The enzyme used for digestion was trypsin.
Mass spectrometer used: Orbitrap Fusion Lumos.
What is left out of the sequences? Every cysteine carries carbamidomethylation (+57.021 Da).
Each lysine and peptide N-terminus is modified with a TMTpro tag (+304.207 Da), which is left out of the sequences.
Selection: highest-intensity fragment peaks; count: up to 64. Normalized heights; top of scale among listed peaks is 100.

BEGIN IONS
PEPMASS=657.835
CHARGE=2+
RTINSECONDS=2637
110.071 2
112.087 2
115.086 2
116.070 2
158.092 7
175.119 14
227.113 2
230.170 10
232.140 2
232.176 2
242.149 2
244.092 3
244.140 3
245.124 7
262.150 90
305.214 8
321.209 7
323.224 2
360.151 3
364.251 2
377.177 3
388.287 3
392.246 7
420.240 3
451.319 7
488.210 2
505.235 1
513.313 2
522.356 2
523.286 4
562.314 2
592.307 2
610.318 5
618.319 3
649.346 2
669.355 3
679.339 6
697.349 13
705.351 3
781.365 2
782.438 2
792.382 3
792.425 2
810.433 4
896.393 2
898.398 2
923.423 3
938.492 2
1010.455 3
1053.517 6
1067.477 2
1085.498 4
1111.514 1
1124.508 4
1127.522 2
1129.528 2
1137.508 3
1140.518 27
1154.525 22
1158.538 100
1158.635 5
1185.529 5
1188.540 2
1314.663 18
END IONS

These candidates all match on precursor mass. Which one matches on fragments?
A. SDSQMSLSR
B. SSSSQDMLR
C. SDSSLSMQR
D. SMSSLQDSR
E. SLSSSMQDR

Answer D: SMSSLQDSR.

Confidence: 99%
Fragment matches: {"175.12": "y1", "262.15": "y2", "377.18": "y3", "505.24": "y4", "618.32": "y5", "705.35": "y6", "792.38": "y7", "923.42": "y8", "392.25": "b1", "523.29": "b2", "610.32": "b3", "697.35": "b4", "810.43": "b5", "938.49": "b6", "1053.52": "b7", "158.09": "y1-17", "244.14": "y2-18", "245.12": "y2-17", "360.15": "y3-17", "488.21": "y4-17", "592.31": "b3-18", "679.34": "b4-18", "792.43": "b5-18", "364.25": "a1", "669.36": "a4", "782.44": "a5", "1314.66": "precursor", "242.15": "int(LQ)", "244.09": "int(QD)", "112.09": "immonium R-17", "305.21": "intact tag"}